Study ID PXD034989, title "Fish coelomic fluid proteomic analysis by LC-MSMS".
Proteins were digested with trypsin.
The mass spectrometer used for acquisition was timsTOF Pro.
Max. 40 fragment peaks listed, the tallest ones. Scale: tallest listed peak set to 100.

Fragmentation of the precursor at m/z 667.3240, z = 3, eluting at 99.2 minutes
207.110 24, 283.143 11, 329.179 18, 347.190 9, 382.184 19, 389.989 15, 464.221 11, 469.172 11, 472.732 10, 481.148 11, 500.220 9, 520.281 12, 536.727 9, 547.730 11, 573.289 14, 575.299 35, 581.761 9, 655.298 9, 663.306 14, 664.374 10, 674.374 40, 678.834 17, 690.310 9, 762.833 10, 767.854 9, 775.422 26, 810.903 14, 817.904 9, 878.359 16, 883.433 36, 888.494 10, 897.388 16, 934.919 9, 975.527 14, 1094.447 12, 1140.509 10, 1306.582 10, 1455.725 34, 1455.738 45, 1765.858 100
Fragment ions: 347.190 (y3); 575.299 (y5); 674.374 (y6); 775.422 (y7); 888.494 (y8); 975.527 (y9); 678.834 (y12^2); 1455.738 (y13); 1765.858 (y15); 883.433 (y15^2); 329.179 (y3-H2O); 382.184 (b6-H2O^2); 1094.447 (b9-H2O); 547.730 (b9-H2O^2); 207.110 (a2)
Possible sequences:
1. SFFYVHDESLTVDIEAK, 0.99
Calculated monoisotopic mass: 1998.9575 Da; Precursor error: -3.6 ppm; Intensity explained: 58%; Backbone bonds with an ion: 9 of 16; Observed mass: 1998.950 Da; Residues the ladder does not order: S1-F2, F3-Y4, H6-E8, D13-I14, E15-K17